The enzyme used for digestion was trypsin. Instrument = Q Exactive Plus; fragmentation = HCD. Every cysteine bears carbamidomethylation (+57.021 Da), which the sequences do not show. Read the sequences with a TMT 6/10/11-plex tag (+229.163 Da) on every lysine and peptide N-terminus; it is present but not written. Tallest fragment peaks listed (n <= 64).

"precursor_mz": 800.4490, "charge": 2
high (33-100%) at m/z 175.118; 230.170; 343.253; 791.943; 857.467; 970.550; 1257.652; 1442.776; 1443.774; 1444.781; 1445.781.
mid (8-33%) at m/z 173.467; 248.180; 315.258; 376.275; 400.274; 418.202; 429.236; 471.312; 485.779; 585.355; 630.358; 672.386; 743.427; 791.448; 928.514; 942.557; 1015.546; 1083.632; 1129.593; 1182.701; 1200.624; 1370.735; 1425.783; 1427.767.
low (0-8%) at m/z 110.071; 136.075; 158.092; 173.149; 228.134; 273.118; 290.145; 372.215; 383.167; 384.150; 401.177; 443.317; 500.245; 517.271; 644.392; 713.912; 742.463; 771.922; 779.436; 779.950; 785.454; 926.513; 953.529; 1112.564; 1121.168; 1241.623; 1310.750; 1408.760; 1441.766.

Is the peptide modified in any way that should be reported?
None.

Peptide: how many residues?
Its length is 13 residues.

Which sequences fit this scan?
IGANSANILVQDR - 99%

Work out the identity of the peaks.
  230.170 tag ion
  1257.652 y_12
  857.467 b_7
  175.118 y_1
  970.550 b_8
  343.253 b_1
  791.943 p-NH3++
  1083.632 b_9
  315.258 a_1
  1425.783 b_12
  743.427 b_6
  1129.593 y_10
  1182.701 b_10
  400.274 b_2
  1015.546 y_9
  585.355 b_4
  672.386 b_5
  791.448 p-H2O++
  471.312 b_3
  1200.624 y_11
  928.514 y_8
  942.557 a_8
  630.358 y_5
  418.202 y_3
  443.317 a_3
  517.271 y_4
  401.177 y_3-NH3
  273.118 y_2-NH3
  500.245 y_4-NH3
  228.134 internal-NI
  158.092 y_1-NH3
  953.529 b_8-NH3
  290.145 y_2
  1408.760 b_12-NH3
  644.392 a_5
  1310.750 b_11
  1112.564 y_10-NH3

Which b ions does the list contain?
b1, b2, b3, b4, b5, b6, b7, b8, b9, b10, b11 and b12.

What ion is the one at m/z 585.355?
m/z 585.355 = b_4; the first 4 residues (IGAN), charge 1+.

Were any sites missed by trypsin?
It has none.